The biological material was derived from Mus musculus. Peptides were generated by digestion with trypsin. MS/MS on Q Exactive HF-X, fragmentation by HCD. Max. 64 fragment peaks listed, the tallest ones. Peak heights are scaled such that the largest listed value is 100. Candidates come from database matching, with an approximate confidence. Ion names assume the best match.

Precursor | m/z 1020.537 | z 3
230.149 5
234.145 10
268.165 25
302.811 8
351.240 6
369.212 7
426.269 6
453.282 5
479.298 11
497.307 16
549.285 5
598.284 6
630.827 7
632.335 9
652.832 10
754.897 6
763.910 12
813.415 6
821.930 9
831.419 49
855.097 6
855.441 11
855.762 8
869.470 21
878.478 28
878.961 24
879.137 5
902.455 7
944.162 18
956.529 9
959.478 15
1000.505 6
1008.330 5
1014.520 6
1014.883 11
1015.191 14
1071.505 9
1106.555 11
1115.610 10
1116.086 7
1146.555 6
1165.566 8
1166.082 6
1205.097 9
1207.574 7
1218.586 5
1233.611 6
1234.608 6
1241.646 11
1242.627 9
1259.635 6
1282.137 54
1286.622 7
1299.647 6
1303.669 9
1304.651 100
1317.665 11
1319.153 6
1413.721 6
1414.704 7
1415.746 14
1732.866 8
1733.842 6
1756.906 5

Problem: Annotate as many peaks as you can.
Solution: y(2) +SK (234.145) | y(5) +SLD (549.285) | y(8) +PGQ (831.419) | y(9) +A (902.455) | y(10) +G (959.478) | y(11) +F (1106.555) | y(12) +T (1207.574) | y(13) +P (1304.651) | y(13)(2+) (652.832) | y(17) (1756.906) | y(17)(2+) (878.961) | y(23)(2+) (1205.097) | y(24)(2+) +G (1233.611) | y(25)(2+) +P (1282.137) | y(26)(2+) +A (1317.665) | y(28)(2+) +PV (1415.746) | b(2) +KT (230.149) | b(4) +PV (426.269) | b(5) +A (497.307) | b(13) (1303.669) | b(16)(2+) +PNK (821.930) | b(17)(2+) +L (878.478) | b(28)(2+) (1413.721) | y(8)-H2O (813.415) | y(13)-H2O (1286.622) | b(5)-H2O (479.298) | b(17)-H2O(2+) (869.470) | precursor-H2O(3+) (1014.520) | internal-PVA (268.165) | internal-TPVA (369.212) | internal-PNKL (453.282) | internal-PGQSLD (598.284)

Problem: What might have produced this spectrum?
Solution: KTPVAPGPPSHFSPNKLPTFGAPGQSLDSK (0.99)

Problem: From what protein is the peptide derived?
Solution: E3 ubiquitin/ISG15 ligase TRIM25 (Trim25, Q61510), residues 392 to 421.

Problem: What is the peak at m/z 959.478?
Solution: The identity of the m/z 959.478 peak is y(10): the last 10 residues (GAPGQSLDSK), charge 1+.

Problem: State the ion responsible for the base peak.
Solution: m/z 1304.651, ion y(13), the last 13 residues (PTFGAPGQSLDSK), charge 1+.